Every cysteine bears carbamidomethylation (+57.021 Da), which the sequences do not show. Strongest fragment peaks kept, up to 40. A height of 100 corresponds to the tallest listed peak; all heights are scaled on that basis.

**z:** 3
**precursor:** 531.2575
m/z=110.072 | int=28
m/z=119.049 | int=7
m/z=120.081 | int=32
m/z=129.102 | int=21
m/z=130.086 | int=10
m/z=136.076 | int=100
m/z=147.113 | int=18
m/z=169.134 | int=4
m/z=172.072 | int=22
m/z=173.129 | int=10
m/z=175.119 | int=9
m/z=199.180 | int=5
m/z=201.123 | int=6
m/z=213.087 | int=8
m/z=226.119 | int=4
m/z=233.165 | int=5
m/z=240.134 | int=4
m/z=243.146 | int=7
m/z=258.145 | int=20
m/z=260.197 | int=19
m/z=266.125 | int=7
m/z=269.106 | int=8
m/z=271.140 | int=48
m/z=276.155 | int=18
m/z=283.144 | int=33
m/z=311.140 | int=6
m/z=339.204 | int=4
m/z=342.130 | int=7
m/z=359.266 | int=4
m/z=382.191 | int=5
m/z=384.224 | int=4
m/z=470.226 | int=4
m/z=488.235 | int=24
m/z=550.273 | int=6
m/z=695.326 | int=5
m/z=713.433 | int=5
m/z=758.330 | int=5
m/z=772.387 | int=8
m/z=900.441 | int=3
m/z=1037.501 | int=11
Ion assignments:
| m/z | ion |
|---|---|
| 147.113 | y1 |
| 276.155 | y2 |
| 488.235 | y4 |
| 772.387 | y7 |
| 900.441 | y8 |
| 1037.501 | y9 |
| 311.140 | b2 |
| 129.102 | y1-H2O |
| 130.086 | y1-NH3 |
| 258.145 | y2-H2O |
| 470.226 | y4-H2O |
| 283.144 | a2 |
| 213.087 | int(PD) |
| 266.125 | int(HQ) |
| 269.106 | int(MH) |
| 342.130 | int(PDE) |
| 382.191 | int(IMH) |
| 110.072 | immonium H |
| 120.081 | immonium F |
| 136.076 | immonium Y |
Best candidate: YFIMHQANVPDEK (95%)
PTMs: none
Chemical formula: C72H106N18O21S
Calculated monoisotopic mass: 1590.7501 Da
Mass error: +0.4 ppm
Intensity explained: 67%
Bonds covered: 7 of 12
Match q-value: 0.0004
Order not fixed by the main ion series: Y1-F2, I3-M4, A7-V9, P10-D11

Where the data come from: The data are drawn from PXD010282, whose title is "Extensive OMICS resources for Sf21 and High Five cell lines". The study covers Spodoptera frugiperda and Trichoplusia ni. Sample conditions: strain: Sf21; material: cells; extract: tryptic peptides, high pH reversed-phase prefractionated; method: MaxQuant Andromeda peak list, HCD FTMS. Proteins were digested with trypsin. Fragment peaks have been charge-reduced to 1+ wherever their charge could be determined.